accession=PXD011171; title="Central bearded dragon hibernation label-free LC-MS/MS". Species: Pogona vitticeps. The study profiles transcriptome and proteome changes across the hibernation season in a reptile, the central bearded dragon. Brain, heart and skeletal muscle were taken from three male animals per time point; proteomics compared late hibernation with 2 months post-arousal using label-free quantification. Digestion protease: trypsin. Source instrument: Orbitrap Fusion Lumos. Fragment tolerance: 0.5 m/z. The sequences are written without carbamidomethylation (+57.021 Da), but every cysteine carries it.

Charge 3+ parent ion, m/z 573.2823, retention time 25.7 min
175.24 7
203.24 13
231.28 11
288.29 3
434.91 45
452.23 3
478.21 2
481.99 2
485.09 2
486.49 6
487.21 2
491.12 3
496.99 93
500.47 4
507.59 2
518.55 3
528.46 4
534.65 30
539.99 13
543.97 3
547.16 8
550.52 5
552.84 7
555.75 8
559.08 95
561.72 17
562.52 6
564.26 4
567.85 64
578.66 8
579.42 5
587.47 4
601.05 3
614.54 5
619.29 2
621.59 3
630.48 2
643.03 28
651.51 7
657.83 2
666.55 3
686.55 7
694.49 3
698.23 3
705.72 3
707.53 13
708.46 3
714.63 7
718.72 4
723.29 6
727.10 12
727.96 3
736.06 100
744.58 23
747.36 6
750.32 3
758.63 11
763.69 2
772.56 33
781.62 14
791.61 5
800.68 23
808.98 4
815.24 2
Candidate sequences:
#1 TEGEGAGGRRGATGGTQR (confidence 99%)
Modifications: none | Formula: C65H112N28O27 | Monoisotopic mass: 1716.8252 Da | Intensity explained: 43% | Backbone bonds with an ion: 10 of 17 | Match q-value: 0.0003 | From protein: ProSAAS (PCSK1N, A0A6J0VAV9) | Organism: Pogona vitticeps | Observed mass: 1716.825 Da | Order not shown by the fragments: G3-E4, G5-A6, G8-R9, G11-A12, T13-G15, T16-Q17
Peak identities: [(559.08, "y11++"), (496.99, "y16+++"), (434.91, "y14+++"), (772.56, "b17++"), (744.58, "y16++"), (539.99, "y17+++"), (231.28, "y4++ or b2"), (578.66, "y12-H2O++ or y12-NH3++"), (175.24, "y1"), (651.51, "y14++"), (747.36, "y8"), (808.98, "y17++"), (587.47, "y12++"), (452.23, "y9++"), (619.29, "y6"), (657.83, "b15++"), (815.24, "b9")]